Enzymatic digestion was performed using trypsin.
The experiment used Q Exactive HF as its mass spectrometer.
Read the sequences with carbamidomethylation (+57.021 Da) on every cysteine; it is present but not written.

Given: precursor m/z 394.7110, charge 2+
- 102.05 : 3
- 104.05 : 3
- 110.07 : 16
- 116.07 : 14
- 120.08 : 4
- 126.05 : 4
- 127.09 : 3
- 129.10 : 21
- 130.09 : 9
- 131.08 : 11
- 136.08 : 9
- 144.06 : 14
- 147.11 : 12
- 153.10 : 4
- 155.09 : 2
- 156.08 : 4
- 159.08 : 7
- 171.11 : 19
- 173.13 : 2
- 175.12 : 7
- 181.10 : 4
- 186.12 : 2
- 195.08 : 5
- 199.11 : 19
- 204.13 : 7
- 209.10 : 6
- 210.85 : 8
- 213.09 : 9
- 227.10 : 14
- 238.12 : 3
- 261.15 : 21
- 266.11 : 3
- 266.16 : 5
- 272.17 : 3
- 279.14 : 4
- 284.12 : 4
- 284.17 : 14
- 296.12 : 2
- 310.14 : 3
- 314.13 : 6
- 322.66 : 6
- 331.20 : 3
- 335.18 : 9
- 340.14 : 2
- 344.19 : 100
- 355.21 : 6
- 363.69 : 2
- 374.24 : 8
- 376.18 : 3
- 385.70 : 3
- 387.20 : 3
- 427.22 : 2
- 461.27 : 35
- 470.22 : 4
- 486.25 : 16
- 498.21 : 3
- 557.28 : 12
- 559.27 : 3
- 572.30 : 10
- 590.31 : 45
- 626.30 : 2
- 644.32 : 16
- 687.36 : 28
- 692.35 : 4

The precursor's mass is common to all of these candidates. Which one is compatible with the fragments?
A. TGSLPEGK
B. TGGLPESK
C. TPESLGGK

The answer is TPESLGGK, option C.

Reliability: very strong
Peak assignments: 147.11: y1 +K, 204.13: y2 +G, 261.15: y3 +G, 374.24: y4 +L, 461.27: y5 +S, 590.31: y6 +E, 687.36: y7 +P, 344.19: y7++, 199.11: b2 +TP, 129.10: y1-H2O, 130.09: y1-NH3, 186.12: y2-H2O, 572.30: y6-H2O, 335.18: y7-H2O++, 181.10: b2-H2O, 310.14: b3-H2O, 171.11: a2, 385.70: precursor-H2O++, 227.10: int PE, 296.12: int PES-H2O, 314.13: int PES, 427.22: int PESL, 102.05: imm. E